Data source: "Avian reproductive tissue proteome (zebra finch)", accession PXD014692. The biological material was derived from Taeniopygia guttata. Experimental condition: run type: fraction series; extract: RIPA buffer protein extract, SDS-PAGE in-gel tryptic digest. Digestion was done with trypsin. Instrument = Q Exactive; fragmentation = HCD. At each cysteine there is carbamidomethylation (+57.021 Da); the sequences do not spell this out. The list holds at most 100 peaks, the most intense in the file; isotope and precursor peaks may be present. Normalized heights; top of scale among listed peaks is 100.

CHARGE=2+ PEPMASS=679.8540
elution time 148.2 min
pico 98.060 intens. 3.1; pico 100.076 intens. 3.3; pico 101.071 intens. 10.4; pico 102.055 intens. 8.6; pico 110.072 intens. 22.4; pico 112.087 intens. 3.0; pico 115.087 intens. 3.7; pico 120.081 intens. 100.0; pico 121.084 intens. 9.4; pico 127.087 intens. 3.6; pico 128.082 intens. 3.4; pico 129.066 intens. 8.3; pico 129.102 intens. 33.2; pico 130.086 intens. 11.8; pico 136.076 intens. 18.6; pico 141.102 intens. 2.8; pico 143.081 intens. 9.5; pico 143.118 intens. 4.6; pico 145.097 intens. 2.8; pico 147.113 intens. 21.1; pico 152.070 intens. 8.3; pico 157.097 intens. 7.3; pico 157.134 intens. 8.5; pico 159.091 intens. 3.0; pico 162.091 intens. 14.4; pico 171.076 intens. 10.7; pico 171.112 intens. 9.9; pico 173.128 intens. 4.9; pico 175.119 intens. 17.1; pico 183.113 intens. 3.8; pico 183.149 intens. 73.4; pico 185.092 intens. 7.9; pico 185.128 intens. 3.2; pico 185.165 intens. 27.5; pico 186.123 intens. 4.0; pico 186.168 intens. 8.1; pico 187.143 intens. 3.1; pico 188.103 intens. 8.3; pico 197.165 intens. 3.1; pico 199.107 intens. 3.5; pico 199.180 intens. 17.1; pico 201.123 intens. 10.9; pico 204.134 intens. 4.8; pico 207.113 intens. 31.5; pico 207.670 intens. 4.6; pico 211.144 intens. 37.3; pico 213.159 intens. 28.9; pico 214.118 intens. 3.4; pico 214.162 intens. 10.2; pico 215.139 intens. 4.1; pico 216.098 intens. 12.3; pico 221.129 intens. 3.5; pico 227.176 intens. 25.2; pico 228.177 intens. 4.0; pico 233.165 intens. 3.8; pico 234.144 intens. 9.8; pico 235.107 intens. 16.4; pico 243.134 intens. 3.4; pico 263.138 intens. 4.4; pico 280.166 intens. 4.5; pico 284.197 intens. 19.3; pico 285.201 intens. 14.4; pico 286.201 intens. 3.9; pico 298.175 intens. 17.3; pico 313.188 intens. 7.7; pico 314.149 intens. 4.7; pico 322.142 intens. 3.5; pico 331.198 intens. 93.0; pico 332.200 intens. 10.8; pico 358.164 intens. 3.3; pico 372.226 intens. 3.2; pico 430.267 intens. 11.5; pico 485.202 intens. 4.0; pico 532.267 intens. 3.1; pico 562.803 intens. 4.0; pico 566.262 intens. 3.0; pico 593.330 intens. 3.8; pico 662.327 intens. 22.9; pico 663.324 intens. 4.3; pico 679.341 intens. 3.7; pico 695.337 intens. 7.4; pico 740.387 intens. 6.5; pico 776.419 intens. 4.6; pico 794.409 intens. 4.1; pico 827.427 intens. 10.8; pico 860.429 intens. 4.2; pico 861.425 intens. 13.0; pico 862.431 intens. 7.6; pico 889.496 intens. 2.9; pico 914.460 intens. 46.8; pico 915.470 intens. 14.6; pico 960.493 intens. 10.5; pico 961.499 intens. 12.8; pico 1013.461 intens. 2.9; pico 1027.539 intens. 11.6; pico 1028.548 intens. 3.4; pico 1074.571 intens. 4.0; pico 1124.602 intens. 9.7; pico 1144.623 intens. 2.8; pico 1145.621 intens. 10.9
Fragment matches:
mz,ion
147.113,y(1)+ +K
234.144,y(2)+ +S
331.198,y(3)+ +P
430.267,y(4)+ +V
593.330,y(5)+ +Y
740.387,y(6)+ +F
827.427,y(7)+ +S
914.460,y(8)+ +S
1027.539,y(9)+ +L
1124.602,y(10)+ +P
562.803,y(10)++
235.107,b(2)+ +FS
532.267,b(5)+ +PLS
129.102,y(1)-H2O+
130.086,y(1)-NH3+
313.188,y(3)-H2O+
314.149,b(3)-H2O+
207.113,a(2)+
280.166,int. SPL-H2O
298.175,int. SPL
322.142,int. SSF
485.202,int. SSFY
695.337,int. PLSSFY
120.081,imm. F
136.076,imm. Y
121.084,imm. F 13C
332.200,y(3)+ 13C
915.470,y(8)+ 13C
1028.548,y(9)+ 13C
Likeliest peptide: FSPLSSFYVPSK
ID confidence: very high
Modifications: none; Calculated mass: 1357.6918 Da; Explained intensity: 45%; Bond coverage: 10 of 11; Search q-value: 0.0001; Order not fixed by the main ion series: F1-S2